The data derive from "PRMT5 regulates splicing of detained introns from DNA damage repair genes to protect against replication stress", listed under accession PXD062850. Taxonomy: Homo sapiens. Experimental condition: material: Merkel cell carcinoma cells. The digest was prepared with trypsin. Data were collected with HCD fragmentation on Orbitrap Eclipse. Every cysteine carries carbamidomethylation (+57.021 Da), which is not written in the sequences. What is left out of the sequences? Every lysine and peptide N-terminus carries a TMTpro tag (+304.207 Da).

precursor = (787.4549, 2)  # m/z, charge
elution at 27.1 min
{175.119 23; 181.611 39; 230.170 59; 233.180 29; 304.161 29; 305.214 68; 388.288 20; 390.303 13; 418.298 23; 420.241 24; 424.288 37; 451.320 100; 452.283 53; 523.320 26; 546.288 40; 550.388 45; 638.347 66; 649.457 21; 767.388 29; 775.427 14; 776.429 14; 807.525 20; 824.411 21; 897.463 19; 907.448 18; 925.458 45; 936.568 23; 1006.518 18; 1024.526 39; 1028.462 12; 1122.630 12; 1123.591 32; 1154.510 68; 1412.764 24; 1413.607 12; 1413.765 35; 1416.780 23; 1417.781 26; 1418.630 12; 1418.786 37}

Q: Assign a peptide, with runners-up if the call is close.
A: FADEGTVVK, probability 0.99

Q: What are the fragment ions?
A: whole tag (305.21); a1 (424.29); y1 (451.32); b1 (452.28); b2 (523.32); y2 (550.39); b3 (638.35); y3 (649.46); b4 (767.39); y5 (807.53); b5 (824.41); a6 (897.46); b6-H2O (907.45); b6 (925.46); y6 (936.57); b7-H2O (1006.52); b7 (1024.53); y8 (1122.63); b8 (1123.59)

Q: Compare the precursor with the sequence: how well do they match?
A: Error in ppm: -3.6 (calculated m/z 787.4577).

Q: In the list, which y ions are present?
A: y1, y2, y3, y5, y6 and y8.